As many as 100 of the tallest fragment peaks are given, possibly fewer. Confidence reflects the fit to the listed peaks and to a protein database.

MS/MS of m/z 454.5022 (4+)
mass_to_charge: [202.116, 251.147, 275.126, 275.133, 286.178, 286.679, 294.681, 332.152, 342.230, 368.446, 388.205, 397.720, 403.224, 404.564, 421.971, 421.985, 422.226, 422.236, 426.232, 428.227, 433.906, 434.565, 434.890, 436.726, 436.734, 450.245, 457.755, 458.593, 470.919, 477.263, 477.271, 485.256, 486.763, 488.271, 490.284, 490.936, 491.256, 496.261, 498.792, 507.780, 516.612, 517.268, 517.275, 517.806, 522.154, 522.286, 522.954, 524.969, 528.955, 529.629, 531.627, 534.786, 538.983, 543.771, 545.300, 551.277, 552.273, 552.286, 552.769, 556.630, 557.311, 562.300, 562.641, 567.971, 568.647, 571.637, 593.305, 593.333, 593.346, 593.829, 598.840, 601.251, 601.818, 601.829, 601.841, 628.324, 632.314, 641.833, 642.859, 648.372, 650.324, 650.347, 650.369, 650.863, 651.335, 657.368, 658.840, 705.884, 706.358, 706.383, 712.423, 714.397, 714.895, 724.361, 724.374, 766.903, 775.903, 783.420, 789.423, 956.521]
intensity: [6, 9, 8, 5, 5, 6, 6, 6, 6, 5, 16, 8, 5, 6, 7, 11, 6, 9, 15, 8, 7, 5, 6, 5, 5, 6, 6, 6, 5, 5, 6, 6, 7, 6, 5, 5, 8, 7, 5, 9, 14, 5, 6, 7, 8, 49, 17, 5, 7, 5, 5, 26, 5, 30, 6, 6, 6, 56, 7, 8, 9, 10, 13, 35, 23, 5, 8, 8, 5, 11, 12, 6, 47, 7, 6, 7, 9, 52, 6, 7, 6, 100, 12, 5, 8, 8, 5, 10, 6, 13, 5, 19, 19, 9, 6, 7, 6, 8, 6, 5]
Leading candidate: LHHKPVMALRREDVN 99%
Modified residues: none
Elemental formula: C78H131N27O21S
Monoisotopic mass: 1813.9734 Da
Precursor error: +3.5 ppm
Source protein: Alpha-aminoadipic semialdehyde synthase, mitochondrial (Aass, Q99K67)
Residues: 20-34
Protein's organism: Mus musculus
Precursor neutral mass: 1813.980 Da
Peak identities: b(2) 251.147; int HH 275.126; b(3) 388.205; b(7)^2 422.236; y(14)^4 426.232; y(11)^3 433.906; precursor-NH3^4 450.245; b(8)^2 457.755; y(8)^2 486.763; b(12)^3 490.284; y(13)^3 522.286; y(9)-NH3^2 543.771; y(9)^2 552.286; y(14)^3 567.971; y(10)-NH3^2 593.305; y(10)^2 601.818; y(11)-NH3^2 641.833; y(11)^2 650.347; y(12)-NH3^2 705.884; y(12)-NH3^2 M+1 706.383; b(6) 712.423; y(12)^2 714.397; y(12)^2 M+1 714.895; b(13)-H2O^2 783.420

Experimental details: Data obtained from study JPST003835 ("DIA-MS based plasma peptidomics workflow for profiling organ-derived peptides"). The sample derives from Mus musculus. Sample details: material: liver; extract: endogenous peptide extract. No protease was added before measurement. The instrument used was timsTOF HT.